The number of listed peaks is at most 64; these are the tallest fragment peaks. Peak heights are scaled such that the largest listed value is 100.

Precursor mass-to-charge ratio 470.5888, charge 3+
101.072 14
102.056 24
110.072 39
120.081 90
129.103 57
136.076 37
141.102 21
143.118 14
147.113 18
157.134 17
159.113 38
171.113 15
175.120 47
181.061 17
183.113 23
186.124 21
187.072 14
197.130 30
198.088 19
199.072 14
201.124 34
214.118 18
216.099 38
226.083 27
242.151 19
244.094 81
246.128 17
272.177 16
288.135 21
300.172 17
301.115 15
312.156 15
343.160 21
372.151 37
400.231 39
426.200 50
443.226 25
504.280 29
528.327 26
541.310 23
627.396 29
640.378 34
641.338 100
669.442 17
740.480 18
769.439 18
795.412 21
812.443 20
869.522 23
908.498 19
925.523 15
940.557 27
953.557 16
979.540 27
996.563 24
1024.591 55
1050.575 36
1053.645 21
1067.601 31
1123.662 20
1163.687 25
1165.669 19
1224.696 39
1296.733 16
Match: NEVAAIK[Carbamyl]HEISR
How sure: fairly high, 90%
Next best: none
Modified residues: carbamylation on K7; Chemical formula: C59H100N20O20; Explained intensity: 34%; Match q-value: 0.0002; Organism: Enterobacter cloacae; Observed mass: 1408.745 Da
Peak identities: [(102.06, "immonium E"), (110.07, "immonium H"), (175.12, "y1"), (216.10, "a2"), (226.08, "b2-H2O"), (242.15, "internal VAA"), (244.09, "b2"), (343.16, "b3"), (504.28, "y4"), (641.34, "y5"), (795.41, "y6-NH3"), (812.44, "y6"), (908.50, "y7-NH3"), (925.52, "y7"), (979.54, "y8-NH3"), (996.56, "y8"), (1050.58, "y9-NH3"), (1067.60, "y9")]

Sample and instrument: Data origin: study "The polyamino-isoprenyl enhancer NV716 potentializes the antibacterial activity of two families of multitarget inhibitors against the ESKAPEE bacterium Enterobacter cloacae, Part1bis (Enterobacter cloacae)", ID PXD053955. The sample is from Enterobacter cloacae. Sample details: strain: ATCC 23355; material: cell lysate; extract: streptavidin enrichment of click-labelled proteins. Proteolytic enzyme: trypsin. The experiment used Q Exactive Plus as its mass spectrometer. Peaks come from MaxQuant's processed lists, in which most multiply charged fragments are given as 1+.